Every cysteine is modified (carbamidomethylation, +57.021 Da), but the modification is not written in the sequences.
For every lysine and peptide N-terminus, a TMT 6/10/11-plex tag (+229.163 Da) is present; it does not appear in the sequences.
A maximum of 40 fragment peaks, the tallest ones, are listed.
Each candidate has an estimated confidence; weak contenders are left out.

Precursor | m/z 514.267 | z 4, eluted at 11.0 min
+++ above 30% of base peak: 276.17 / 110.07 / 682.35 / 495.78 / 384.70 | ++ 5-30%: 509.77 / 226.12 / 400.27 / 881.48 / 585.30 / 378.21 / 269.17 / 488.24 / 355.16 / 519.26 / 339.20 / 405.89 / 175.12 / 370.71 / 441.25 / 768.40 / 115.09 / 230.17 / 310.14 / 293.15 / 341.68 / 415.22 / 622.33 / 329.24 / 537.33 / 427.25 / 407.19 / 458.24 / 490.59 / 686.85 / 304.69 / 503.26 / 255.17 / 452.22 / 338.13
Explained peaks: y1 +R = 175.12 | y2 +T = 276.17 | y4 +PD = 488.24 | y5 +P = 585.30 | y5 2+ = 293.15 | y6 +P = 682.35 | y6 2+ = 341.68 | b1 +V = 329.24 | b2 +A = 400.27 | b3 +H = 537.33 | b3 2+ = 269.17 | b4 2+ +A = 304.69 | b5 +C = 768.40 | b5 2+ = 384.70 | b6 +L = 881.48 | b6 2+ = 441.25 | b7 2+ +H = 509.77 | b9 2+ +PQ = 622.33 | b9 3+ = 415.22 | b10 2+ +E = 686.85 | b10 3+ = 458.24 | b11 3+ +P = 490.59 | int. PQ = 226.12 | int. PPD = 310.14 | int. PQE = 355.16 | int. PPPD = 407.19 | int. PQEP = 452.22 | immonium H = 110.07 | tag ion = 230.17
Top hit: VAHACLHPQEPPPDTR
Chance of being right: 0.99
Mods: only the fixed ones; Molecular formula: C86[13C]4H141N26[15N]O26S; Calculated mass: 2053.0366 Da; Bonds covered: 13 of 15; Source protein: Cyclin T1 (CCNT1, A0A8V0ZR75); Species: Gallus gallus; Measured neutral mass: 2053.039 Da

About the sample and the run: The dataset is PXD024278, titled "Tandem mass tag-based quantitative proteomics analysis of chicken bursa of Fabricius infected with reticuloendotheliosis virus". Sample source (organism): Gallus gallus. Proteins were subjected to digestion with trypsin. Acquired on Q Exactive Plus with HCD.